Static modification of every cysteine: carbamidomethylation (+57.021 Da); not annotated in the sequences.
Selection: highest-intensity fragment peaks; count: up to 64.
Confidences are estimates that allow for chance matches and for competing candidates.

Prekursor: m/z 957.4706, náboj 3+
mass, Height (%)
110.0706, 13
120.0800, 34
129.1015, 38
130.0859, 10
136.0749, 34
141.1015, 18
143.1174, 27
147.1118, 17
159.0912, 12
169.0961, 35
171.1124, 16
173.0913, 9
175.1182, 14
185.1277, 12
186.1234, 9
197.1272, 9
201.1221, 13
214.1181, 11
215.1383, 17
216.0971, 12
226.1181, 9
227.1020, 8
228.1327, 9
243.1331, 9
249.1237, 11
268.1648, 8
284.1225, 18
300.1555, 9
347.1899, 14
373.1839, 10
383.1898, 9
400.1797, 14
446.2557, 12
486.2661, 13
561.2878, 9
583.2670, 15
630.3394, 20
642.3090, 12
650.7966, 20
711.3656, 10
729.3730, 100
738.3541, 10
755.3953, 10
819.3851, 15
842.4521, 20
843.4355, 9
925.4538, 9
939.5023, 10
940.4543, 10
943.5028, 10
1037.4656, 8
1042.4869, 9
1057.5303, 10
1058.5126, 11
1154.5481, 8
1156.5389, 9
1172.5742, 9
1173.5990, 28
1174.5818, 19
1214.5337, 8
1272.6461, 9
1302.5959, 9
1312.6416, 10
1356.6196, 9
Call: GLPAFGIYGHDVQDLDDNTIPADVAEK (90%)
Mods: none | Elemental formula: C127H192N32O44 | Order not shown by the fragments: G1-L2, A4-F5, G6-D16, P21-A22, A25-E26
Fragment annotation:
m/z 110.07: imm(H)
m/z 120.08: imm(F)
m/z 129.10: y1-H2O+
m/z 130.09: y1-NH3+
m/z 136.07: imm(Y)
m/z 143.12: a2+
m/z 147.11: y1+
m/z 171.11: b2+
m/z 268.16: b3+
m/z 284.12: internal PAD
m/z 300.16: internal VAE
m/z 347.19: y3+
m/z 373.18: internal PAFG
m/z 383.19: internal PADV
m/z 446.26: y4+
m/z 486.27: b5+
m/z 561.29: y5+
m/z 583.27: internal PADVAE
m/z 711.37: y7-H2O+
m/z 729.37: y7+
m/z 842.45: y8+
m/z 943.50: y9+
m/z 1057.53: y10+
m/z 1154.55: y11-H2O+
m/z 1172.57: y11+

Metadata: Experimental condition: organism: human gut metagenome; material: feces (ex vivo cultured gut microbiota). Cleaved with trypsin. MS2 spectra: HCD, acquired on Orbitrap Exploris 480.